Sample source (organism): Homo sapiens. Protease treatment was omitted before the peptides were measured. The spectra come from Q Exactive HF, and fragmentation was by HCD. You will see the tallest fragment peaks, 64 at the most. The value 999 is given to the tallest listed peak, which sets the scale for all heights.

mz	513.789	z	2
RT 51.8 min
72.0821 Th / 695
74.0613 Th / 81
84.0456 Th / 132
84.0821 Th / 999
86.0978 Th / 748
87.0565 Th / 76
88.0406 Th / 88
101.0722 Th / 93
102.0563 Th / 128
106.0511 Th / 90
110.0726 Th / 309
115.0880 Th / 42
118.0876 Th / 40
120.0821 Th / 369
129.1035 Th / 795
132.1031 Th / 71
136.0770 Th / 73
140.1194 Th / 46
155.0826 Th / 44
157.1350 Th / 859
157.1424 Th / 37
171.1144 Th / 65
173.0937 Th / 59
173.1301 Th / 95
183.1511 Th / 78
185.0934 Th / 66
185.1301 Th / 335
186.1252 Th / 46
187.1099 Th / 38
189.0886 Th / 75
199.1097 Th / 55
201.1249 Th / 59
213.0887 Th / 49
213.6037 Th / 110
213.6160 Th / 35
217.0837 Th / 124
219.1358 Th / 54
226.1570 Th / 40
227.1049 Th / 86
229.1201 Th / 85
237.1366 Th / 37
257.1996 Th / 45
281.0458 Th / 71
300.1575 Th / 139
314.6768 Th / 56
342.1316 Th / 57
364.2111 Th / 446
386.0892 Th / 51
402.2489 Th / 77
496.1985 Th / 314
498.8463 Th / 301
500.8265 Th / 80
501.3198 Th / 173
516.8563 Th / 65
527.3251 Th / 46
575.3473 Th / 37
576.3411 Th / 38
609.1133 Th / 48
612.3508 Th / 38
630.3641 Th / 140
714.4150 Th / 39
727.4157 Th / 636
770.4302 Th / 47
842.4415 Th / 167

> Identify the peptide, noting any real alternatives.
AIDPEVQRV
Probability correct: 0.99
Other possibilities: none close

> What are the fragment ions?
a2 157.1350, immonium L/I 86.0978, immonium V 72.0821, y6 727.4157, y6²⁺ 364.2111, b2 185.1301, y4 501.3198, y7 842.4415, y5 630.3641, b3 300.1575, immonium E-H2O 84.0456, immonium E 102.0563, immonium Q 101.0722, immonium D 88.0406, PE internal 227.1049, ID internal 229.1201, y3 402.2489, DP-CO internal 185.0934, ID-CO internal 201.1249, DPE internal 342.1316, PE-CO internal 199.1097, DP internal 213.0887, y1 118.0876, y5-H2O 612.3508